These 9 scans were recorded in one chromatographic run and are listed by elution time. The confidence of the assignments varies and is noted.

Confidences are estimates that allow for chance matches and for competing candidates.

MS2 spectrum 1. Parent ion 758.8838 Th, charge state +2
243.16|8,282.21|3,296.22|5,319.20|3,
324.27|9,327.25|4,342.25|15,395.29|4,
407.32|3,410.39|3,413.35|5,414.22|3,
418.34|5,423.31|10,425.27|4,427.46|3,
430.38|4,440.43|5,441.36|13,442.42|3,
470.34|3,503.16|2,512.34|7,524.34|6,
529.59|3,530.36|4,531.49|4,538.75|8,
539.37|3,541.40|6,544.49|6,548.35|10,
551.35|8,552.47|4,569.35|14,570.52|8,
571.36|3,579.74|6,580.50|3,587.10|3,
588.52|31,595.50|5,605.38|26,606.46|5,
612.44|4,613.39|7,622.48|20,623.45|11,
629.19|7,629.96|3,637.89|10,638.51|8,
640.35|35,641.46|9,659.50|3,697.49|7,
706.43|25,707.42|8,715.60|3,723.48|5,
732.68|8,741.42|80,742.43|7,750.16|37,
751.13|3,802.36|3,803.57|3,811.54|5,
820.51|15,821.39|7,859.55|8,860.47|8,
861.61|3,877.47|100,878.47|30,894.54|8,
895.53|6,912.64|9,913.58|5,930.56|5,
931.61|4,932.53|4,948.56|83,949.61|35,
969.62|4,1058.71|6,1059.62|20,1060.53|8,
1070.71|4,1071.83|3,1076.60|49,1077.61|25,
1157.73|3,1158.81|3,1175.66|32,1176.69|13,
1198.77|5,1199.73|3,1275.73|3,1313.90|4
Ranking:
1) ELVVQAGNTGTQD[+57.0215]K: more likely than not, 65%
2) ELVVQAGNTGTQDK[+57.0215]: less likely, 10%
The doubt is over which residue is modified.
Ion assignments, taking the likeliest candidate:
243.16	b(2)+
319.20	y(2)+
324.27	b(3)-H2O+
342.25	b(3)+
413.35	a(4)+
423.31	b(4)-H2O+
441.36	b(4)+
442.42	b(4)+ isotope
538.75	y(10)++
541.40	a(5)+
548.35	y(4)+
551.35	b(5)-H2O+
569.35	b(5)+
588.52	y(11)++
605.38	y(5)+
606.46	y(5)+ isotope
612.44	a(6)+
622.48	b(6)-H2O+
637.89	y(12)++
640.35	b(6)+
641.46	b(6)+ isotope
697.49	b(7)+
706.43	y(6)+
707.42	y(6)+ isotope
750.16	p-H2O++
802.36	y(7)-H2O+
811.54	b(8)+
820.51	y(7)+
821.39	y(7)+ isotope
859.55	y(8)-H2O+
860.47	y(8)-NH3+
861.61	y(8)-NH3+ isotope
877.47	y(8)+
878.47	y(8)+ isotope
894.54	b(9)-H2O+
912.64	b(9)+
913.58	b(9)+ isotope
930.56	y(9)-H2O+
948.56	y(9)+
949.61	y(9)+ isotope
969.62	b(10)+
1059.62	y(10)-NH3+
1060.53	y(10)-NH3+ isotope
1070.71	b(11)+
1076.60	y(10)+
1077.61	y(10)+ isotope
1157.73	y(11)-H2O+
1158.81	y(11)-H2O+ isotope
1175.66	y(11)+
1176.69	y(11)+ isotope
1198.77	b(12)+
1199.73	b(12)+ isotope

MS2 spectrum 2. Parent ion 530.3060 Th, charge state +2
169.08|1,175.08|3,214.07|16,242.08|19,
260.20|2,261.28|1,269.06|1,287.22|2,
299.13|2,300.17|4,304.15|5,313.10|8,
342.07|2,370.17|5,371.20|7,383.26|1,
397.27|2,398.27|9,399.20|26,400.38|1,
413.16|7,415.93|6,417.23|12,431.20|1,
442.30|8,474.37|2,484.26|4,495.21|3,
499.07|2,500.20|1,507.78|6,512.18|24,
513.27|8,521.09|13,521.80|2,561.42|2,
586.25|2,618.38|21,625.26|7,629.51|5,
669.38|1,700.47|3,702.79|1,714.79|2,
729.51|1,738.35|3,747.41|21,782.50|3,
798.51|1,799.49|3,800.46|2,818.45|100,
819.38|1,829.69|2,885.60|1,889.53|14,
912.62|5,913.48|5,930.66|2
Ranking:
1) [+57.0215]-IAAEGSTLIK: highly likely, 85%
Precursor mass error: +0.3 ppm | Cleavages seen: 7 of 9 | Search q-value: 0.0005
Ion assignments:
214.07	a(2)+
242.08	b(2)+
260.20	y(2)+
313.10	b(3)+
442.30	b(4)+
474.37	y(4)+
521.09	p-H2O++
586.25	b(6)+
618.38	y(6)+
747.41	y(7)+
782.50	b(8)-H2O+
818.45	y(8)+
819.38	y(8)+ isotope
889.53	y(9)+
913.48	b(9)+

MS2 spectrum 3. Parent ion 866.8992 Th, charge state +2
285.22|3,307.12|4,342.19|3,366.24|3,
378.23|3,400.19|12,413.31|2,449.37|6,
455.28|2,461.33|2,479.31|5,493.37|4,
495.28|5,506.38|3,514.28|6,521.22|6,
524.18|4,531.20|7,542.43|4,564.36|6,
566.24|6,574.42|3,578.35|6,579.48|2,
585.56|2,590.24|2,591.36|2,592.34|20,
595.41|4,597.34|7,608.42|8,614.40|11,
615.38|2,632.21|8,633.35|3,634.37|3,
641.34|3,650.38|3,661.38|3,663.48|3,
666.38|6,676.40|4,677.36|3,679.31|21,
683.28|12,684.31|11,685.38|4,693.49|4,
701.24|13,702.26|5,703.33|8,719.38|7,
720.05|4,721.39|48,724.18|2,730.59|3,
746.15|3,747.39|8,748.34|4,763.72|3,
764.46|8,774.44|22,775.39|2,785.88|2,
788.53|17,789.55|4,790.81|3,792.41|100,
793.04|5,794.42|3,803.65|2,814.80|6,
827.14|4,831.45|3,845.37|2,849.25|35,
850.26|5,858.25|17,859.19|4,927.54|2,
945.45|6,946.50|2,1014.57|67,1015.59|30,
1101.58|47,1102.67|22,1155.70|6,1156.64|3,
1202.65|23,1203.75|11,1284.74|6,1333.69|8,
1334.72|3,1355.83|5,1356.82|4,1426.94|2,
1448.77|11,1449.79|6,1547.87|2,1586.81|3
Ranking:
1) [+57.0215]-AGVDMTSPEPIEAAC[+57.0215]K: about even, 60%
Ion assignments:
285.22	b(3)+
307.12	y(2)+
378.23	y(3)+
400.19	b(4)+
449.37	y(4)+
531.20	b(5)+
578.35	y(5)+
579.48	y(5)+ isotope
614.40	b(6)-H2O+
615.38	b(6)-H2O+ isotope
701.24	b(7)-H2O+
702.26	b(7)-H2O+ isotope
719.38	b(7)+
774.44	y(14)++
788.53	y(7)+
789.55	y(7)+ isotope
858.25	p-H2O++
927.54	b(9)-H2O+
945.45	b(9)+
946.50	b(9)+ isotope
1014.57	y(9)+
1015.59	y(9)+ isotope
1101.58	y(10)+
1102.67	y(10)+ isotope
1155.70	b(11)+
1156.64	b(11)+ isotope
1202.65	y(11)+
1203.75	y(11)+ isotope
1284.74	b(12)+
1333.69	y(12)+
1334.72	y(12)+ isotope
1355.83	b(13)+
1356.82	b(13)+ isotope
1448.77	y(13)+
1449.79	y(13)+ isotope
1547.87	y(14)+

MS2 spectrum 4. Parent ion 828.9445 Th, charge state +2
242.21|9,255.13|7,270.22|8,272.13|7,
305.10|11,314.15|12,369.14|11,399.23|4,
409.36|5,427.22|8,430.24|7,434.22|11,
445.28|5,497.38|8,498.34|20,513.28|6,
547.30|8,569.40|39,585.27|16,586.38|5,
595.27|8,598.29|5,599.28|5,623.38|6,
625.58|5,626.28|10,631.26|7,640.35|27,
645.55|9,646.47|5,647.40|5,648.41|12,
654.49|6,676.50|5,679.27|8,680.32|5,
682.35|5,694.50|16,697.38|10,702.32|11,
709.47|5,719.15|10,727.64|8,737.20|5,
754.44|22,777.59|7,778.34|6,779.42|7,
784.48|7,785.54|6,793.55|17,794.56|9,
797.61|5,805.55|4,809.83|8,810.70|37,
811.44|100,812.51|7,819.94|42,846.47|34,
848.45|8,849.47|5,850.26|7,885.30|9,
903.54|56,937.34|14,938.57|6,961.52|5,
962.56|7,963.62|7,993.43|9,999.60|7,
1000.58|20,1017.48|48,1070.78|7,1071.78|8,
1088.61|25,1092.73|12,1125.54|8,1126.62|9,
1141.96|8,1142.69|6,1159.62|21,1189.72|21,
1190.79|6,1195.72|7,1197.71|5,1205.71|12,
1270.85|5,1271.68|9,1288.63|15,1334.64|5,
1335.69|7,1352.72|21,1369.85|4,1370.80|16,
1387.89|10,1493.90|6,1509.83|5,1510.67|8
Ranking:
1) [+57.0215]-IVVEAANGPTTLEGTK: more likely than not, 70%
Ion assignments:
242.21	a(2)+
270.22	b(2)+
305.10	y(3)+
369.14	b(3)+
434.22	y(4)+
498.34	b(4)+
547.30	y(5)+
569.40	b(5)+
631.26	y(6)-NH3+
640.35	b(6)+
648.41	y(6)+
694.50	y(14)++
754.44	b(7)+
811.44	b(8)+
812.51	b(8)+ isotope
819.94	p-H2O++
846.47	y(8)+
903.54	y(9)+
999.60	y(10)-H2O+
1000.58	y(10)-NH3+
1017.48	y(10)+
1088.61	y(11)+
1142.69	y(12)-NH3+
1159.62	y(12)+
1195.72	a(12)+
1205.71	b(12)-H2O+
1271.68	y(13)-NH3+
1288.63	y(13)+
1334.64	b(13)-H2O+
1335.69	b(13)-NH3+
1352.72	b(13)+
1370.80	y(14)-NH3+
1387.89	y(14)+
1510.67	b(15)+

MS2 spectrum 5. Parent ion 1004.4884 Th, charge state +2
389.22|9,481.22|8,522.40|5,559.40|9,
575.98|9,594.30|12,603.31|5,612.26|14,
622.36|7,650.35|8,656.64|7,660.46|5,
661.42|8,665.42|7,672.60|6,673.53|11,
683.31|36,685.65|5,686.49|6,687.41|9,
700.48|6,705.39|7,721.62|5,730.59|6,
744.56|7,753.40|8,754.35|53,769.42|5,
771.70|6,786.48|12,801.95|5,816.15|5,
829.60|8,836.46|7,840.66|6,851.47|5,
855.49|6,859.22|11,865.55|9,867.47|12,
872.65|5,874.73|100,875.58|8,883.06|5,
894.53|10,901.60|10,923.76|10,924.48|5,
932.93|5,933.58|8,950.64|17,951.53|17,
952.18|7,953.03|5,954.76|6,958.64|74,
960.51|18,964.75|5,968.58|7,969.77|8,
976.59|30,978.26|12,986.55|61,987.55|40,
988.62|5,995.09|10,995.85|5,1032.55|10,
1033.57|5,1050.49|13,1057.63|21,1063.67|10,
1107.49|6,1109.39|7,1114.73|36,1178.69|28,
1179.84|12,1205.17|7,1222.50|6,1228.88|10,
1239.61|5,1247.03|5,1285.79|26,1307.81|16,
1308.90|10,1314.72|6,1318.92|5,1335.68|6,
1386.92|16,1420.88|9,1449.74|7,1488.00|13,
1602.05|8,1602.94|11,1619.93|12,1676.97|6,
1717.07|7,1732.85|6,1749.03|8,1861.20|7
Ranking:
1) [+57.0215]-SFNDTTGNGVGDLNGIIEK: about even, 60%
Ion assignments:
389.22	b(3)-NH3+ or y(3)+
559.40	y(5)+
594.30	a(5)+
622.36	b(5)+
673.53	y(6)+
705.39	b(6)-H2O+
744.56	y(15)++
786.48	y(7)+
859.22	y(17)++
894.53	b(8)+
901.60	y(8)+
923.76	y(18)-H2O++
933.58	b(9)-H2O+
951.53	b(9)+
958.64	y(9)+
1032.55	b(10)-H2O+
1050.49	b(10)+
1057.63	y(10)+
1107.49	b(11)+
1114.73	y(11)+
1222.50	b(12)+
1228.88	y(12)+
1285.79	y(13)+
1335.68	b(13)+
1386.92	y(14)+
1449.74	b(14)+
1488.00	y(15)+
1602.94	y(16)+
1619.93	b(16)+
1717.07	y(17)+
1732.85	b(17)+

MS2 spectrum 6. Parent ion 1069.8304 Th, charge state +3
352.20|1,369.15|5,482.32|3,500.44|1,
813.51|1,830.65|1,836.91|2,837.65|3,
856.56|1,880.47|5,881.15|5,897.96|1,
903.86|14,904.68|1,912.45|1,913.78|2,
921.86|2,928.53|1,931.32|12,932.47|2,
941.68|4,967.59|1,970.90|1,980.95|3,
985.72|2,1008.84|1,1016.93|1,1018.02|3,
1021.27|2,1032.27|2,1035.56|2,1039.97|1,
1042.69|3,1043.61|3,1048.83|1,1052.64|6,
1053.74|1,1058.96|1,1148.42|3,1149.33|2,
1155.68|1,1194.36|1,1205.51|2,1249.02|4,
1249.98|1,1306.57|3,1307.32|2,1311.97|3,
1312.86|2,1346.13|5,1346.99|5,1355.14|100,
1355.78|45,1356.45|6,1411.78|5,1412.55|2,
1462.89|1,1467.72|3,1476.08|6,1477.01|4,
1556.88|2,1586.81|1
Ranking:
1) EQELPDSNFSTVTSPNPEEH[+57.0215]AAFEYAIK: less likely, 20%
2) EQELPDSNFSTVTSPNPEE[+57.0215]HAAFEYAIK: less likely, 5%
3) EQELPDSNFSTVTSPNPE[+57.0215]EHAAFEYAIK: less likely, 5%
The doubt is over which residue is modified.
Ion assignments, taking the likeliest candidate:
369.15	b(3)-H2O+
482.32	b(4)-H2O+
880.47	y(15)++
903.86	y(24)+++
931.32	y(16)++
980.95	y(17)++
1306.57	y(23)++
1476.08	y(26)++

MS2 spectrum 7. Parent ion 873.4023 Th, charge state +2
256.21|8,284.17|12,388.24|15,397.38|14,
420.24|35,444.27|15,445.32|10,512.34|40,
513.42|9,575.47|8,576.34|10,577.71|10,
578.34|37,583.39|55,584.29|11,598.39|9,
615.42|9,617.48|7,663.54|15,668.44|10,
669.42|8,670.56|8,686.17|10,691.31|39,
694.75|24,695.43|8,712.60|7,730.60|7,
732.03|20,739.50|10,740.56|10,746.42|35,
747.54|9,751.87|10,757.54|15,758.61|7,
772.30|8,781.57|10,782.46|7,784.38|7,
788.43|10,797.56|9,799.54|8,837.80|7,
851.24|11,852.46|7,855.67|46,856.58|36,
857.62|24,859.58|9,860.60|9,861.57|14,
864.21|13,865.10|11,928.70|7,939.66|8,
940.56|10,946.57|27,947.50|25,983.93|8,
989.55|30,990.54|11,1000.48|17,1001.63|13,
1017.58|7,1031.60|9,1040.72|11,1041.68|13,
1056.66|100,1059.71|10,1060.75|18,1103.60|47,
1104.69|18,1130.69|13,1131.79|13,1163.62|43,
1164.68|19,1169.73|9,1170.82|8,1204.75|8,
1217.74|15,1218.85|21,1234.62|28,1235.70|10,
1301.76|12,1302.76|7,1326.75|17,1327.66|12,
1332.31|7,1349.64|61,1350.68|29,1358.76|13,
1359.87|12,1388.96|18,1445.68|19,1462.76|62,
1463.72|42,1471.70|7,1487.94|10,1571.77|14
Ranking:
1) [+57.0215]-ILLDMNDQYYNMR: highly likely, 85%
Precursor mass error: -0.7 ppm | Cleavages seen: 10 of 12 | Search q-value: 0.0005
Ion assignments:
256.21	a(2)+
284.17	b(2)+
397.38	b(3)+
420.24	y(3)+
512.34	b(4)+
513.42	b(4)+ isotope
583.39	y(4)+
584.29	y(4)+ isotope
615.42	a(5)+
732.03	y(11)++
739.50	b(6)-H2O+
740.56	b(6)-NH3+
746.42	y(5)+
747.54	y(5)+ isotope
757.54	b(6)+
758.61	b(6)+ isotope
788.43	y(12)++
989.55	y(7)+
990.54	y(7)+ isotope
1000.48	b(8)+
1001.63	b(8)+ isotope
1103.60	y(8)+
1104.69	y(8)+ isotope
1163.62	b(9)+
1164.68	b(9)+ isotope
1234.62	y(9)+
1235.70	y(9)+ isotope
1326.75	b(10)+
1327.66	b(10)+ isotope
1349.64	y(10)+
1350.68	y(10)+ isotope
1445.68	y(11)-NH3+
1462.76	y(11)+
1463.72	y(11)+ isotope
1571.77	b(12)+

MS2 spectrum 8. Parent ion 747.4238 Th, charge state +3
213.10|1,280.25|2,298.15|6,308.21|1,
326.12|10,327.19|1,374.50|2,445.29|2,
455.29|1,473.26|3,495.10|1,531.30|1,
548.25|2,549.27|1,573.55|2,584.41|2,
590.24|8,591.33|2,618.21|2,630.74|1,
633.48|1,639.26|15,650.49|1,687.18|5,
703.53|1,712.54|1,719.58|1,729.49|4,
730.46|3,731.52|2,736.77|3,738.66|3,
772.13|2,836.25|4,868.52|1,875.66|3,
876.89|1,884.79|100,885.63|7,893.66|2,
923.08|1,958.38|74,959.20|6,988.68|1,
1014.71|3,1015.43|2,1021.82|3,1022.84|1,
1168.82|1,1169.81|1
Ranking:
1) [+26.0157]-EGIFPQAVIISAIQPPHIQR: more likely than not, 80%
Ion assignments:
298.15	a(3)+
326.12	b(3)+
374.50	y(6)++
445.29	a(4)+
473.26	b(4)+
590.24	y(16)+++
639.26	y(17)+++
687.18	y(12)++
729.49	y(6)-H2O+
736.77	y(13)++
738.66	b(14)-H2O++
772.13	y(14)++
836.25	y(15)++
884.79	y(16)++
958.38	y(17)++
1014.71	y(18)++

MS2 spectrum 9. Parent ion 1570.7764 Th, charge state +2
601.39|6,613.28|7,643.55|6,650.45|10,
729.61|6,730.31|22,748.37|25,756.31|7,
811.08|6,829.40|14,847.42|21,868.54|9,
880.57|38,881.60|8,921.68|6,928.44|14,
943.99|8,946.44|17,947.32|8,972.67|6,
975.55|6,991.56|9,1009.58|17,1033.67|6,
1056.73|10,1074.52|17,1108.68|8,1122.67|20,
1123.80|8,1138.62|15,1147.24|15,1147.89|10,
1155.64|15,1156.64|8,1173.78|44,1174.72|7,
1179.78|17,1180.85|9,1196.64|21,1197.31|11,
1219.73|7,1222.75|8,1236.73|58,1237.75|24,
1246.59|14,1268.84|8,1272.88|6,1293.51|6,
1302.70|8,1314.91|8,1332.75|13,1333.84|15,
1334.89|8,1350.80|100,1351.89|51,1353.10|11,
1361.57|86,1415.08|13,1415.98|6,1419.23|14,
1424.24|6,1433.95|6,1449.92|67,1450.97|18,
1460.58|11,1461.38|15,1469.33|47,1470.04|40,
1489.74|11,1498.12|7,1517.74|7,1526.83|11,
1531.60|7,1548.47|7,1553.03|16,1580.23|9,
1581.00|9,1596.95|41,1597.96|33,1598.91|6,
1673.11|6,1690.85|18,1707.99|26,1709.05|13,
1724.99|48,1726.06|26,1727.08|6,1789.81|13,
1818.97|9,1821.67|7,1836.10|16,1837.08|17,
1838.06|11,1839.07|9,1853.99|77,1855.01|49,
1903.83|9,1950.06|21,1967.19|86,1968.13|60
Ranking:
1) SDTDTEVVVQVIEQFVNGGLETEEAFRK selected as M+1: almost certain, 99%
Cleavages seen: 18 of 27 | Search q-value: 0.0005
Ion assignments:
650.45	y(5)+
730.31	b(7)-H2O+
748.37	b(7)+
829.40	b(8)-H2O+
847.42	b(8)+
880.57	y(7)+
881.60	y(7)+ isotope
928.44	b(9)-H2O+
946.44	b(9)+
947.32	b(9)+ isotope
991.56	y(8)-H2O+
1009.58	y(8)+
1033.67	y(18)++
1056.73	b(10)-H2O+
1074.52	b(10)+
1122.67	y(9)+
1123.80	y(9)+ isotope
1147.24	y(20)++
1155.64	b(11)-H2O+
1173.78	b(11)+
1174.72	b(11)+ isotope
1179.78	y(10)+
1180.85	y(10)+ isotope
1196.64	y(21)++
1219.73	y(11)-NH3+
1236.73	y(11)+
1237.75	y(11)+ isotope
1268.84	b(12)-H2O+
1332.75	y(12)-H2O+
1333.84	y(12)-NH3+
1334.89	y(12)-NH3+ isotope
1350.80	y(12)+
1351.89	y(12)+ isotope
1361.57	y(24)++
1449.92	y(13)+
1450.97	y(13)+ isotope
1469.33	y(26)++
1526.83	b(14)-NH3+ or y(27)++
1596.95	y(14)+
1597.96	y(14)+ isotope
1690.85	b(15)+
1707.99	y(15)-NH3+
1709.05	y(15)-NH3+ isotope
1724.99	y(15)+
1726.06	y(15)+ isotope
1853.99	y(16)+
1855.01	y(16)+ isotope
1950.06	y(17)-NH3+
1967.19	y(17)+
1968.13	y(17)+ isotope

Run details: The sample was prepared from Bacillus subtilis subsp. subtilis str. 168. It compares small protein enrichment on small-pore solid phase material, alternative proteases to trypsin (Lys-C, Arg-C, chymotrypsin) and a proteogenomic search database, and applies the protocol to cells grown under 14 conditions. Sample conditions: strain: 168 trp+; material: cells; extract: trypsin digest; method: LTQ Orbitrap Elite, CID. Protein digestion was performed with trypsin. The method of fragmentation was CID. Fragments were measured at unit resolution, so match them within 0.5 m/z.